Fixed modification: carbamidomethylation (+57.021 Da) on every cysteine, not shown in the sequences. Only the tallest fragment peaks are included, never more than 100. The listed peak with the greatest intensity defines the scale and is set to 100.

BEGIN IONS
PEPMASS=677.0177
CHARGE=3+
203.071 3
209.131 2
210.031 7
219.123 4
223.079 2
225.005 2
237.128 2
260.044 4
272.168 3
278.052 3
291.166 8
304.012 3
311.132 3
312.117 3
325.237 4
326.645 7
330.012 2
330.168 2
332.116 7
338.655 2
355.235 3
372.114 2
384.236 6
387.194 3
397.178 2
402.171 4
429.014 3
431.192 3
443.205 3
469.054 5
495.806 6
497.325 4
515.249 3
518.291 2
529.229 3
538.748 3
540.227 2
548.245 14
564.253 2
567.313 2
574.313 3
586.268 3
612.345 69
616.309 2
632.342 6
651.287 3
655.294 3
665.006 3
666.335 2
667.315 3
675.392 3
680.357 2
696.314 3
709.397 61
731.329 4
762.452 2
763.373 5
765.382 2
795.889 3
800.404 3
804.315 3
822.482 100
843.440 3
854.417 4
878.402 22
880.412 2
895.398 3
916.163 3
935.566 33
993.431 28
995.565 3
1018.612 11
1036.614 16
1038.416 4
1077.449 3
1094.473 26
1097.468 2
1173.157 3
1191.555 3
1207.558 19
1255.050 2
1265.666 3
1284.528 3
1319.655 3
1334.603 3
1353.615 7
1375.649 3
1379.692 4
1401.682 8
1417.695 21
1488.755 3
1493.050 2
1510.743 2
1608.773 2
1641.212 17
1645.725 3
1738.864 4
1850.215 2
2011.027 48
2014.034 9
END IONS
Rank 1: RLNLDPLLTDDMNNLSGK, 0.99
Modified residues: none
Formula: C85H145N25O30S
Intensity explained: 59%
Cleavages seen: 12 of 17
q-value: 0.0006
Protein match: Mitochondrial inner membrane m-AAA protease component YTA10 (AFG3, P39925)
Taxon: Saccharomyces cerevisiae
Neutral mass: 2028.031 Da
Order not shown by the fragments: R1-N3, N14-L15, S16-K18
Assigned peaks: 291.166 (y3) | 518.291 (y5) | 632.342 (y6) | 763.373 (y7) | 878.402 (y8) | 993.431 (y9) | 1094.473 (y10) | 1207.558 (y11) | 1417.695 (y13) | 384.236 (b3) | 497.325 (b4) | 612.345 (b5) | 709.397 (b6) | 822.482 (b7) | 935.566 (b8) | 1036.614 (b9) | 1738.864 (b15) | 431.192 (y8-NH3 2+) | 1077.449 (y10-NH3) | 1018.612 (b9-H2O) | 567.313 (b10-H2O 2+) | 1379.692 (b12-H2O) | 1608.773 (b14-NH3) | 330.168 (internal-LTD)

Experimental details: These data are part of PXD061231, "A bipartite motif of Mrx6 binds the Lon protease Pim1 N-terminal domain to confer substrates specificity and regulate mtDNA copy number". Organism of origin: Saccharomyces cerevisiae. Experimental condition: material: mitochondria. The peptides come from proteins digested with trypsin. Mass spectrometer used: impact II. Fragment m/z values are singly charged equivalents where a charge could be assigned, and as recorded otherwise.